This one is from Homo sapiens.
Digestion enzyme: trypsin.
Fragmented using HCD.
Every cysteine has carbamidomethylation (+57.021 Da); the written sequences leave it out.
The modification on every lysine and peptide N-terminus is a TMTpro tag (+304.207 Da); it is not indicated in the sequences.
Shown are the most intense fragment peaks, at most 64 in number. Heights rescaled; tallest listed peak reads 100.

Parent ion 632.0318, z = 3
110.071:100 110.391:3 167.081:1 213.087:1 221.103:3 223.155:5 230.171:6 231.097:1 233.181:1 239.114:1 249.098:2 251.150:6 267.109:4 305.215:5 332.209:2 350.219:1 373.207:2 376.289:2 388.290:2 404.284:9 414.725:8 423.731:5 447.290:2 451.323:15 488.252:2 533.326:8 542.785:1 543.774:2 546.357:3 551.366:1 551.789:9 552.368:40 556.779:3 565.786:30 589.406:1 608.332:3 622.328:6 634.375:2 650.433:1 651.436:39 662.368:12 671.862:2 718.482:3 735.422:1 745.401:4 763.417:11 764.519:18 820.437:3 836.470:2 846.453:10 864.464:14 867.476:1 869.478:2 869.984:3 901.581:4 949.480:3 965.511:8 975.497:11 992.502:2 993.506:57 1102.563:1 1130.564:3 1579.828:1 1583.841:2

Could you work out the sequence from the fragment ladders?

Precursor m/z = 632.0318, charge = 3+, neutral mass = 1893.074 Da.

Take water plus a proton (19.018) as the start and read the y series from the C-terminus:
y1 451.323: +432.305 = K(+304.21)
y2 552.368: +101.045 = T
y3 651.436: +99.068 = V
y4 764.519: +113.083 = L/I
y5 901.581: +137.062 = H
Interval from the last y ion to the full peptide (MH+): 992.50 = a gap, not read here

b series, N-terminal residue first, counted from a proton (1.007):
b1 404.284: +403.277 = V with the terminal +304.21
b2 533.326: +129.042 = E
b3 662.368: +129.042 = E
b4 763.417: +101.049 = T
b5 864.464: +101.047 = T
b6 993.506: +129.042 = E
b7 1130.564: +137.058 = H

The spectrum matches VEETTEHLVTK, whose calculated mass is 1893.070 Da. Caveat: nothing in these steps tells L from I.

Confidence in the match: near certain
Fragment ions:
- H immonium, 110.071
- ET-H2O internal, 213.087
- HL-CO internal, 223.155
- ET internal, 231.097
- EH-CO internal, 239.114
- EH-H2O internal, 249.098
- HL internal, 251.150
- EH internal, 267.109
- cleaved tag, 305.215
- HLV internal, 350.219
- a1, 376.289
- b1, 404.284
- y1, 451.323
- b2, 533.326
- y2, 552.368
- b7-H2O++, 556.779
- b7++, 565.786
- b8++, 622.328
- a3, 634.375
- y3, 651.436
- b3, 662.368
- b9++, 671.862
- a4, 735.422
- b4-H2O, 745.401
- b4, 763.417
- y4, 764.519
- a5, 836.470
- b5-H2O, 846.453
- b5, 864.464
- y5, 901.581
- a6, 965.511
- b6-H2O, 975.497
- b6, 993.506
- b7, 1130.564